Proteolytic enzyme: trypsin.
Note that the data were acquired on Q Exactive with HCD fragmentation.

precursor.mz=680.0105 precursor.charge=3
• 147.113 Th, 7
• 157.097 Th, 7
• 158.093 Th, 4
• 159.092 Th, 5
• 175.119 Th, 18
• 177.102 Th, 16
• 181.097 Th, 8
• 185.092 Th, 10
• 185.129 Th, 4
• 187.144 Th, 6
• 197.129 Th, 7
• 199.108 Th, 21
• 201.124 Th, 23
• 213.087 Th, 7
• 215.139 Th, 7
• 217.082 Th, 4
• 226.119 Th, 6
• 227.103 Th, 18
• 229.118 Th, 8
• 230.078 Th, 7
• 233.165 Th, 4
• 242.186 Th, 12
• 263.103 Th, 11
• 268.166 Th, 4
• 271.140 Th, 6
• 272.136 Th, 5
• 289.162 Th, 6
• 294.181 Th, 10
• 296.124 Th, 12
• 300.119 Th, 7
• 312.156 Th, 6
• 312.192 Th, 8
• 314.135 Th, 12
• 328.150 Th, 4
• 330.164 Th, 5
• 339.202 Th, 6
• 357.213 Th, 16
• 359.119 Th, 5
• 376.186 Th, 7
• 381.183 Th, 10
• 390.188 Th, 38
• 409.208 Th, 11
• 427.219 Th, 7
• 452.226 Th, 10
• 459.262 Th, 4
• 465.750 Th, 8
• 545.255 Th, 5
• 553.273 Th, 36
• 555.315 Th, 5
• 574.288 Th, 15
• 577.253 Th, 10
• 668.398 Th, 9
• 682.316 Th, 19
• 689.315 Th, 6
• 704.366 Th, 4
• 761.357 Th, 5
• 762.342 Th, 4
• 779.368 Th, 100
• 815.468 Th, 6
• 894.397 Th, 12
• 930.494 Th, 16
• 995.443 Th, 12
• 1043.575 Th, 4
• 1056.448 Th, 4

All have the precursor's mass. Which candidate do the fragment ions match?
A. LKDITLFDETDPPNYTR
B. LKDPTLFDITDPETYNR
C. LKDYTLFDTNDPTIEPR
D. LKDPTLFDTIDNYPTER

B - LKDPTLFDITDPETYNR. Ion types: b and y; matched: 4 for A, 17 for B, 3 for C and 11 for D.

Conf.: very high
Peaks accounted for:
ion	m/z
y1	175.12
y2	289.16
y3	452.23
y4	553.27
y5	682.32
y6	779.37
y6++	390.19
y7	894.40
y8	995.44
b2	242.19
b3	357.21
b5	555.32
b6	668.40
b7	815.47
b8	930.49
b8++	465.75
b9	1043.58
y1-NH3	158.09
y2-NH3	272.14
y6-H2O	761.36
y6-NH3	762.34
y6-H2O++	381.18
b3-H2O	339.20
internal PT-H2O	181.10
internal DP-CO	185.09
internal TL-CO	187.14
internal TL-H2O	197.13
internal PT	199.11
internal DI-CO	201.12
internal DP	213.09
internal TL	215.14
internal TD	217.08
internal PE	227.10
internal DI	229.12
internal FD	263.10
internal PTL-H2O	294.18
internal DPT-H2O	296.12
internal DIT-H2O	312.16
internal PTL	312.19
internal DPT	314.14
internal PET	328.15
internal DIT	330.16
internal LFD	376.19
internal DPTL	427.22
internal PTLF	459.26
internal PTLFD	574.29